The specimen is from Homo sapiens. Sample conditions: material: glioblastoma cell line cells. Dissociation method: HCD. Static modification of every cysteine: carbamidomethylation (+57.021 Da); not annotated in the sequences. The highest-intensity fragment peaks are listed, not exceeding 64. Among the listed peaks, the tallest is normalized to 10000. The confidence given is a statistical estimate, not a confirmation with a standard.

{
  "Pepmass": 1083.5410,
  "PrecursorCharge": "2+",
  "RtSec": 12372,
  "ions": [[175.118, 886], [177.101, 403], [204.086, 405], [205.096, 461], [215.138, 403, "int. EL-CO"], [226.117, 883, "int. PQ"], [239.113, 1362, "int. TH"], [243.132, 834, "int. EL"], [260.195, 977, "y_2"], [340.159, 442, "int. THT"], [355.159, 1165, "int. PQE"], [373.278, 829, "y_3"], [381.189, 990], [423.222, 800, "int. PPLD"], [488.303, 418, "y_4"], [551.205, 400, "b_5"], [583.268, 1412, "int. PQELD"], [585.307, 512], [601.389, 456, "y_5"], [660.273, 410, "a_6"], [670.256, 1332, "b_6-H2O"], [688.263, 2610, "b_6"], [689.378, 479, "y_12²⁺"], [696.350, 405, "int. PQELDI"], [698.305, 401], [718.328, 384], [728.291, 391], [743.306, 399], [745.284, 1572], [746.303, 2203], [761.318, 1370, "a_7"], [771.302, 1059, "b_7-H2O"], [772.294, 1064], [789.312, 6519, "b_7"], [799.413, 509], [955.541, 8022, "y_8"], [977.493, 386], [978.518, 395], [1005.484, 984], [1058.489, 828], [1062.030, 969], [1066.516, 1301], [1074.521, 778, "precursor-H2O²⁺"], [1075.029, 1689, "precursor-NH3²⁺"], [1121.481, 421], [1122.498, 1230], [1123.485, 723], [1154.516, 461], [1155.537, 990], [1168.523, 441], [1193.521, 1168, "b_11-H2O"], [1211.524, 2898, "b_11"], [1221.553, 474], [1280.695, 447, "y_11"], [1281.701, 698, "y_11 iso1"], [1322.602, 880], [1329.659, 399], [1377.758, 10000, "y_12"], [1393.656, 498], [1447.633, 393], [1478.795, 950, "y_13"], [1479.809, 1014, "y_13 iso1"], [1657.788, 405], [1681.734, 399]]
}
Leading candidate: (+43.01)-GDSFTHTPPLDPQELDILK (99%)
Modifications: carbamylation on the N-terminus
Calculated monoisotopic mass: 2165.0641 Da
Precursor error: +1.6 ppm
Explained intensity: 69%
Bonds covered: 9 of 18
From protein: Epidermal growth factor receptor (EGFR, P00533)
Position in protein: 378-396
Residues whose order the peaks leave open: G1-T5, P9-D11, P12-E14, L18-K19